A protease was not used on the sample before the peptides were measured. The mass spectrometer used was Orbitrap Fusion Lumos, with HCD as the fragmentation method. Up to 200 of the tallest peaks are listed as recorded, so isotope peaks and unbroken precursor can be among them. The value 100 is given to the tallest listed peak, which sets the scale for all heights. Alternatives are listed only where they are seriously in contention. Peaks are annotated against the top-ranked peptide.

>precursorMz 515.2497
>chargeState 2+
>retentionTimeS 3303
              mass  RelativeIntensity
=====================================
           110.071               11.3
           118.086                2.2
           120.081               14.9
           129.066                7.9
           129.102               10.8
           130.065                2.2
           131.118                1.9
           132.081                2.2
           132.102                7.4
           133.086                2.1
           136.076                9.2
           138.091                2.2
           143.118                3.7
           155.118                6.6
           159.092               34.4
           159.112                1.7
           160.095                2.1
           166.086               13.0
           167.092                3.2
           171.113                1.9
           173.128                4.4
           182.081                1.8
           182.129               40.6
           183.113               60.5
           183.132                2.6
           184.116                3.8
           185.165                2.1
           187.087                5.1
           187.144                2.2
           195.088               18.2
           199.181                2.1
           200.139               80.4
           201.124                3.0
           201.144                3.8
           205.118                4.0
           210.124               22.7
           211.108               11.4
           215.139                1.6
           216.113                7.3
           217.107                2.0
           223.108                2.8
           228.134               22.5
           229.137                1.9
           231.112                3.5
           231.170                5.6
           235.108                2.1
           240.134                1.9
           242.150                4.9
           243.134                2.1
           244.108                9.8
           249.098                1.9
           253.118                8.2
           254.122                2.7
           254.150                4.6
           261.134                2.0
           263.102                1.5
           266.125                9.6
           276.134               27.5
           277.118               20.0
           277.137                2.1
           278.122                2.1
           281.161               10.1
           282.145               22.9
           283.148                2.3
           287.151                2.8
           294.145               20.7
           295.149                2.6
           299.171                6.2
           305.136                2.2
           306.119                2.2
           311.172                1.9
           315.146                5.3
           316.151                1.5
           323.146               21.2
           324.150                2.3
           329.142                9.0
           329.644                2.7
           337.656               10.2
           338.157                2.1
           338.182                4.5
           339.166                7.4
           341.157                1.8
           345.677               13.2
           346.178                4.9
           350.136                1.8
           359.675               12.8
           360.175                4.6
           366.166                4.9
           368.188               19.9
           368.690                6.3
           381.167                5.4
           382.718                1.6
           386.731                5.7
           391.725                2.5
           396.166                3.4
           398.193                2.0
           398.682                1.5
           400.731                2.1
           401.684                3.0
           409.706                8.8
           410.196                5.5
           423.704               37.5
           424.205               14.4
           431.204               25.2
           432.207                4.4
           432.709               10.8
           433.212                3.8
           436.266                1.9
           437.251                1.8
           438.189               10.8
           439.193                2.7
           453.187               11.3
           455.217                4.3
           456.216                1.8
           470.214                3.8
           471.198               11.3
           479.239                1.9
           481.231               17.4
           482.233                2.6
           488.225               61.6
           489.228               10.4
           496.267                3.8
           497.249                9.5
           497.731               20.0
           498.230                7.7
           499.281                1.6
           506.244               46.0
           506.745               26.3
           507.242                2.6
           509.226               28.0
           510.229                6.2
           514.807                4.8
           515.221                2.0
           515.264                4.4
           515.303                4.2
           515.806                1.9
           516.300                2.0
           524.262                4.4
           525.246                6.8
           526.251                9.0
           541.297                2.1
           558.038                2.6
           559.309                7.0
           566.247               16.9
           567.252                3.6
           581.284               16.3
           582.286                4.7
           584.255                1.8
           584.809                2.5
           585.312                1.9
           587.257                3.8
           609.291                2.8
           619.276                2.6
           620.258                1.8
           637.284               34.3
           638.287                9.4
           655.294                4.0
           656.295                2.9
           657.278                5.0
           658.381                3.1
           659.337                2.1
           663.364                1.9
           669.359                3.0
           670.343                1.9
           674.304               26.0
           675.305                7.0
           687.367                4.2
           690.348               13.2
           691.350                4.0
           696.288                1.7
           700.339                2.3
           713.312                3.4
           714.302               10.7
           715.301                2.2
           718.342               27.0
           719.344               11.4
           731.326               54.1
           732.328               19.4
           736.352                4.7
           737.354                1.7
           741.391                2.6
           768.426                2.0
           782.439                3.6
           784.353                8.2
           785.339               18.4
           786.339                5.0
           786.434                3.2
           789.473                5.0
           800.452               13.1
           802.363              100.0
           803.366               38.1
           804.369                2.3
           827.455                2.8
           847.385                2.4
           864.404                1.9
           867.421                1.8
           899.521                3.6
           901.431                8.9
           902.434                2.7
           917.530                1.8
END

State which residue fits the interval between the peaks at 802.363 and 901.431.
That is a gap of 99.068, so it matches valine (V) (residue mass 99.068).

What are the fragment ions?
110.071 imm H, 120.081 imm F, 129.066 internal AG, 143.118 internal VA-CO, 159.092 imm W, 160.095 imm W iso1, 166.086 y1, 167.092 internal GH-CO, 171.113 internal VA, 195.088 internal GH, 200.139 a2, 201.144 a2 iso1, 210.124 b2-H2O, 211.108 b2-NH3, 216.113 internal GW-CO, 228.134 b2, 229.137 b2 iso1, 244.108 internal GW, 266.125 internal HQ, 276.134 y2-H2O, 277.118 y2-NH3, 277.137 y2-H2O iso1, 278.122 y2-NH3 iso1, 281.161 b3-H2O, 282.145 b3-NH3, 283.148 b3-NH3 iso1, 294.145 y2, 295.149 y2 iso1, 299.171 b3, 315.146 internal AGW, 316.151 internal AGW iso1, 323.146 internal GHQ, 324.150 internal GHQ iso1, 329.142 y5-NH3^2, 329.644 y5-NH3^2 iso1, 337.656 y5^2, 338.157 y5^2 iso1, 338.182 b4-H2O, 339.166 b4-NH3, 359.675 b7-H2O^2, 360.175 b7-H2O^2 iso1, 366.166 y6^2, 381.167 internal WGH, 401.684 y7^2, 423.704 b8-H2O^2, 424.205 b8-H2O^2 iso1, 431.204 y3, 432.207 y3 iso1, 432.709 b8^2, 433.212 b8^2 iso1, 438.189 internal GWGH, 439.193 internal GWGH iso1, 470.214 y4-H2O, 471.198 y4-NH3, 488.225 y4, 489.228 y4 iso1, 506.244 prec-H2O^2, 506.745 prec-H2O^2 iso1, 507.242 prec-H2O^2 iso2, 509.226 internal WGHQ, 510.229 internal WGHQ iso1, 524.262 b5-H2O, 525.246 b5-NH3, 581.284 b6-H2O, 582.286 b6-H2O iso1, 657.278 y5-NH3, 674.304 y5, 675.305 y5 iso1, 714.302 y6-NH3, 715.301 y6-NH3 iso1, 718.342 b7-H2O, 719.344 b7-H2O iso1, 731.326 y6, 732.328 y6 iso1, 736.352 b7, 737.354 b7 iso1, 785.339 y7-NH3, 786.339 y7-NH3 iso1, 802.363 y7, 803.366 y7 iso1, 804.369 y7 iso2, 847.385 b8-NH3, 864.404 b8, 901.431 y8, 902.434 y8 iso1

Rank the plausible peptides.
QVAGWGHQF
Certainty: 99%

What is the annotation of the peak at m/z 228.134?
At m/z 228.134: b2, corresponding to the first 2 residues (QV), charge 1+.

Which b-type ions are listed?
b2, b3, b7 and b8.

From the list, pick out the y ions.
y1, y2, y3, y4, y5, y6, y7 and y8.